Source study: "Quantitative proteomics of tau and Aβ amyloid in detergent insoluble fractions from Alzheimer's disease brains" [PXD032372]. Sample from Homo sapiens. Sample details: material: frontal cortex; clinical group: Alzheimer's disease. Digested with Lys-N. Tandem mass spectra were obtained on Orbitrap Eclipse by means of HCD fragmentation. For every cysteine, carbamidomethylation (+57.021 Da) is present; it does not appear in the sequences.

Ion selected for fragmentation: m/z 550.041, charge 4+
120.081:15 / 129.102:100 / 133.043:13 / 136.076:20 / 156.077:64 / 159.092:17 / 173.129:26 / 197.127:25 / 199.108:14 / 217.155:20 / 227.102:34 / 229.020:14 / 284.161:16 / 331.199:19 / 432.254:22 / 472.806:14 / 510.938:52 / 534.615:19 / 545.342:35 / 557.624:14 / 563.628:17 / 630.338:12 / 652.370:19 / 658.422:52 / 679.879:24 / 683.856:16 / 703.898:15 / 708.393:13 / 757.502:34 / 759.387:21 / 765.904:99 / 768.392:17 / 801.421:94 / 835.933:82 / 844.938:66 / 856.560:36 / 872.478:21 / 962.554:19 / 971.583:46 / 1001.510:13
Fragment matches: y1 (156.08) | y6 (768.39) | y12^2 (683.86) | b2^2 (129.10) | immonium C(cam) (133.04) | immonium W (159.09)
Peptide candidates:
#1 KKALETCGGDLKQAEIWLH (0.60)
Measured neutral mass: 2196.135 Da
Likely also present: KDVVILGRSL/2 at m/z 550.34, with y4 (432.25) | y5 (545.34) | y6 (658.42) | y8 (856.56) | y9 (971.58)